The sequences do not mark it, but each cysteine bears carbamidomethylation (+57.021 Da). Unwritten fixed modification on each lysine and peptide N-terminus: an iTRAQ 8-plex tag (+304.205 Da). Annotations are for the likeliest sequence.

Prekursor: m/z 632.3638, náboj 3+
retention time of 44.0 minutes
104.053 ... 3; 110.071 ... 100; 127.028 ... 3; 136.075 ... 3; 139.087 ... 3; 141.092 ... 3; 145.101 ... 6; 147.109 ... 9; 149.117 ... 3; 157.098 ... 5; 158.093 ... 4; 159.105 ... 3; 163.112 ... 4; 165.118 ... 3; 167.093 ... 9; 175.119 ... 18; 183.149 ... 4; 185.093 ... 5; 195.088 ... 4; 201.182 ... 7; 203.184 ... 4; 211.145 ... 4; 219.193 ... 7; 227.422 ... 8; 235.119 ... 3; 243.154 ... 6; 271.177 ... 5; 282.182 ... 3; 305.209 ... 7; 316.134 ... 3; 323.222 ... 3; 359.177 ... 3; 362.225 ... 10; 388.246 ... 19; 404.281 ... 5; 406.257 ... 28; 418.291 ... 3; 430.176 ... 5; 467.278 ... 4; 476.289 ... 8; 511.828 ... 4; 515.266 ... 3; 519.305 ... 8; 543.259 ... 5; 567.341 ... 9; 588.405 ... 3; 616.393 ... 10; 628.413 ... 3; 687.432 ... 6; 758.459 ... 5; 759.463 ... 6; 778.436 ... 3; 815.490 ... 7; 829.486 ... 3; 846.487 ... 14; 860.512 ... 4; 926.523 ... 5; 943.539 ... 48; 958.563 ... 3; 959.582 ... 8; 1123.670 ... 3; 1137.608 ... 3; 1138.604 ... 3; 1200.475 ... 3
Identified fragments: 104.05 immonium M, 110.07 immonium H, 157.10 PS-28 internal, 158.09 y1-17, 167.09 GH-28 internal, 175.12 y1, 183.15 PI-28 internal, 185.09 PS internal, 195.09 GH internal, 211.15 PI internal, 235.12 HP internal, 271.18 y2-17, 282.18 PIA internal, 305.21 cleaved tag, 316.13 PSM internal, 406.26 b1, 430.18 PSMN internal, 543.26 PSMNL internal, 588.41 a3, 616.39 b3, 628.41 y5, 687.43 b4, 758.46 b5, 759.46 y6, 815.49 b6, 846.49 y7, 926.52 y8-17, 943.54 y8, 1137.61 y10, 1138.60 y10 iso1
Peptide: TPIAAGHPSMNLLLR
Match probability: 99%
Mods: only the fixed ones; Molecular formula: C77[13C]7H143N24[15N]O22S; Precursor mass error: -3.7 ppm; Matched intensity: 65%; Backbone bonds with an ion: 10 of 14; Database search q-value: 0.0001; Organism: Capra hircus

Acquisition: The sample under study is from Capra hircus. Sample details: strain: Anhui white goat; material: ovary; itraq mix: prepubertal and pubertal ovaries. Protein digestion was performed with trypsin. Instrument of acquisition: Q Exactive HF.